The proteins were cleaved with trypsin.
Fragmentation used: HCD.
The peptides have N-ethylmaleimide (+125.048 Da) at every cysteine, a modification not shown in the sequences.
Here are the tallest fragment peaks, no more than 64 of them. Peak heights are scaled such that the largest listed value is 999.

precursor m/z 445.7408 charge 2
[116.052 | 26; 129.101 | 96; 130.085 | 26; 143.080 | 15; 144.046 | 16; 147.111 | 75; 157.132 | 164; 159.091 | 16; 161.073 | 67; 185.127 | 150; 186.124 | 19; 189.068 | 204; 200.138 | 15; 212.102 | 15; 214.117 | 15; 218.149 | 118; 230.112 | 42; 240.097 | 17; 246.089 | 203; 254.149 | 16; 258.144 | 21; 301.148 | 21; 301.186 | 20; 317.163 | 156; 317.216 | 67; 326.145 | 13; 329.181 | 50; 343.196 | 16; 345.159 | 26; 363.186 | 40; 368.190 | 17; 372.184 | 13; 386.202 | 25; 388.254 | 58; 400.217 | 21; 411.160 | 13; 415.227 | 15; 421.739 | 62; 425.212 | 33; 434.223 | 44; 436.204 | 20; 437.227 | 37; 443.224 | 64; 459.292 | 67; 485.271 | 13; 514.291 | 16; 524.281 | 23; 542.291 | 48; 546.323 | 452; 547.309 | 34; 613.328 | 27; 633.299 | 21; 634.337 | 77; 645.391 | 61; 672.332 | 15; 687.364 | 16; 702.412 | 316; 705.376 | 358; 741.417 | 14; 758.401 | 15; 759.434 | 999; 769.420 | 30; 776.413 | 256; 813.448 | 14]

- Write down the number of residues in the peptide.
  Number of residues: 10.

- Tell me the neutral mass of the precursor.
  From (m/z − 1.00728) × 2 we get 889.467 Da.

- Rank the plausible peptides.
  MGGVSAAVAK
ID confidence: confident
Next best: none in contention

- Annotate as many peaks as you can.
  129.101,y(1)-H2O
130.085,y(1)-NH3
143.080,AA internal
147.111,y(1)
161.073,a(2)
189.068,b(2)
200.138,y(2)-H2O
212.102,SAA-H2O internal
214.117,GGV internal
218.149,y(2)
230.112,SAA internal
246.089,b(3)
258.144,VSA internal
301.148,GGVS internal
317.163,a(4)
317.216,y(3)
329.181,VSAA internal
343.196,y(8)-NH3++
345.159,b(4)
388.254,y(4)
437.227,precursor-NH3++
459.292,y(5)
546.323,y(6)
645.391,y(7)
702.412,y(8)
741.417,y(9)-H2O
759.434,y(9)